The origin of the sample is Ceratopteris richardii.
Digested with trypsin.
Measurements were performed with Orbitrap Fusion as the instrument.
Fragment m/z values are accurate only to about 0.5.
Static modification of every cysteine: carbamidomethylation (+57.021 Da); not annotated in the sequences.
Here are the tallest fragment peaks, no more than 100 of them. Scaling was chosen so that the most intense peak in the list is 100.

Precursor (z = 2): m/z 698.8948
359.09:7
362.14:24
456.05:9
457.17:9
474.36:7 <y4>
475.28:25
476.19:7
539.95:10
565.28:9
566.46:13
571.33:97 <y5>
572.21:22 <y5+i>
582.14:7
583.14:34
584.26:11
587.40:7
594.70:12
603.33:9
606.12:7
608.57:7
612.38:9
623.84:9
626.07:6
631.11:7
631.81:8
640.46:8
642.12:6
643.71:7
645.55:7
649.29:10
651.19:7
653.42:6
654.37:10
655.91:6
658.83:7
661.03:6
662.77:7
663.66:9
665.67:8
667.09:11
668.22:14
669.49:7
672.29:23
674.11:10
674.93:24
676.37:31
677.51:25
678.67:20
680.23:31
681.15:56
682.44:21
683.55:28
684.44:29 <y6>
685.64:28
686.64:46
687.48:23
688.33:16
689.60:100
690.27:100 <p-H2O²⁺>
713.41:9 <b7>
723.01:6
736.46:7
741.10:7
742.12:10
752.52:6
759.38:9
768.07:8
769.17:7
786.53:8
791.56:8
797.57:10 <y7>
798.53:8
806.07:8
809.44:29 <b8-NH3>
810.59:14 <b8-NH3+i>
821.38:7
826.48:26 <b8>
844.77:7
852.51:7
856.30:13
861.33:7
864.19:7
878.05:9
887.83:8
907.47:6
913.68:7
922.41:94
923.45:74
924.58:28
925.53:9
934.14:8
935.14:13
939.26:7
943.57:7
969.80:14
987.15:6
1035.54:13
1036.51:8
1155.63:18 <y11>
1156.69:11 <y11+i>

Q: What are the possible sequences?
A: QIADGDLIPSLVR
Match confidence: confident

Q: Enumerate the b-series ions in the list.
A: b7 and b8.

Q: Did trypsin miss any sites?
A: Zero.

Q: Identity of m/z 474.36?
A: The ion y4 gives the peak at m/z 474.36; it corresponds to the last 4 residues (SLVR), charge 1+.